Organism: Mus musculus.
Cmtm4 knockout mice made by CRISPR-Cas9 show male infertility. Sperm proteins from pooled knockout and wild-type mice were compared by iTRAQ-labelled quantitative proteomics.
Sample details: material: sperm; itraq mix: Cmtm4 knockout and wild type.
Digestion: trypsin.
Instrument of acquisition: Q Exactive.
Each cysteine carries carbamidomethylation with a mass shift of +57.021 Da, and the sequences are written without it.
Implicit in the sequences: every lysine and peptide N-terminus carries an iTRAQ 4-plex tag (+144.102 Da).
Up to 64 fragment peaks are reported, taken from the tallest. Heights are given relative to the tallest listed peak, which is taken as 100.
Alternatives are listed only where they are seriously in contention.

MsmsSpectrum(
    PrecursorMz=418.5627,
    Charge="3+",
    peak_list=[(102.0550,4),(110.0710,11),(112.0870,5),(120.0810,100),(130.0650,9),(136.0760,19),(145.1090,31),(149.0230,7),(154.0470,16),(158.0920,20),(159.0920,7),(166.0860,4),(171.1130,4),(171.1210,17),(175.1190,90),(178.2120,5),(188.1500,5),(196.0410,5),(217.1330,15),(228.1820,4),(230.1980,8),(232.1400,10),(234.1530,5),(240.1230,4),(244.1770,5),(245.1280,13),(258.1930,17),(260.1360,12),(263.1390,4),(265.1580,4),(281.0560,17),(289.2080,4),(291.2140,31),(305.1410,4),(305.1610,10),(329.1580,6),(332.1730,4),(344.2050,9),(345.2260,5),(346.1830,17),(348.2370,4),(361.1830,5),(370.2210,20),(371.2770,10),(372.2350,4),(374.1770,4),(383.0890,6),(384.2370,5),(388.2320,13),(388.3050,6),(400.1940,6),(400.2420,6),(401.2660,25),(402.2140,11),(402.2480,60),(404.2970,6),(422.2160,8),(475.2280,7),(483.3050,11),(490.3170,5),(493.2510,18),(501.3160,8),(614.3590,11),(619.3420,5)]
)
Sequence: LLQDFFNGR - fairly high, 90%
Modifications: only the fixed ones; Chemical formula: C55[13C]3H88N15[15N]O15; Precursor mass error: -1.9 ppm; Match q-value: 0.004; Measured neutral mass: 1252.666 Da; Order not fixed by the main ion series: Q3-D4
Annotated peaks: R-NH3 immonium = 112.0870, F immonium = 120.0810, whole tag = 145.1090, y1-NH3 = 158.0920, y1 = 175.1190, a1 = 230.1980, y2 = 232.1400, b1 = 258.1930, y3-NH3 = 329.1580, y3 = 346.1830, b2 = 371.2770, y4 = 493.2510, b4 = 614.3590